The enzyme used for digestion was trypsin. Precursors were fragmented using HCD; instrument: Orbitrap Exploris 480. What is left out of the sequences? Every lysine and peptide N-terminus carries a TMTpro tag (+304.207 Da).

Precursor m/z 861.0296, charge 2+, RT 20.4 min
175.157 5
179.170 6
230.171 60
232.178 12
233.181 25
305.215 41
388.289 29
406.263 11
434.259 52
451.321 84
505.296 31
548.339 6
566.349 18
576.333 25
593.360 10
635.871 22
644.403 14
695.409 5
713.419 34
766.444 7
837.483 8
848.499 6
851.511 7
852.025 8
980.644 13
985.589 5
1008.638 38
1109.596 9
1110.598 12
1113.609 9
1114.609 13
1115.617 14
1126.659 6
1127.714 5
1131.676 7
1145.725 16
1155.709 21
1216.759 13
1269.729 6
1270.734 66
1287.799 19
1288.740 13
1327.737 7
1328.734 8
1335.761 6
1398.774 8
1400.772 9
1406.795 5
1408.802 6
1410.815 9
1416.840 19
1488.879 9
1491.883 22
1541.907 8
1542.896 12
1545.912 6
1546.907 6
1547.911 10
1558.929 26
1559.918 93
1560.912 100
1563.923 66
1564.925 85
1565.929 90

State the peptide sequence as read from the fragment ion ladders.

Precursor: m/z 861.0296; charge: 2+; neutral mass: 1720.045 Da.

y ladder, read from the C-terminal end, beginning with water plus a proton (19.018):
y1 451.321: +432.303 = K(+304.21)
y2 566.349: +115.028 = D
y3 713.419: +147.070 = F
y4 1145.725: +432.306 = K(+304.21)
y5 1216.759: +71.034 = A
y6 1287.799: +71.040 = A
MH+ - last y ion: 433.25 = E with the terminal +304.21

b ladder (N-terminus first), start = proton (1.007):
b1 434.259: +433.252 = E with the terminal +304.21
b2 505.296: +71.037 = A
b3 576.333: +71.037 = A
b4 1008.638: +432.305 = K(+304.21)
b5 1155.709: +147.071 = F
b6 1270.734: +115.025 = D
Between the last b ion and the whole peptide (MH+ - H2O): 432.31 = K(+304.21)

The peptide assignment is EAAKFDK, for which the calculated mass is 1720.034 Da.

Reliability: almost certain
Peak assignments: 451.321 y1 | 1270.734 b6 | 434.259 b1 | 305.215 cleaved tag | 1008.638 b4 | 713.419 y3 | 505.296 b2 | 576.333 b3 | 635.871 b6²⁺ | 1155.709 b5 | 1287.799 y6 | 566.349 y2 | 1145.725 y4 | 644.403 y6²⁺ | 1216.759 y5 | 980.644 a4 | 406.263 a1 | 852.025 precursor-H2O²⁺ | 766.444 int(AKFD) | 548.339 a3 | 1127.714 y4-H2O | 695.409 y3-H2O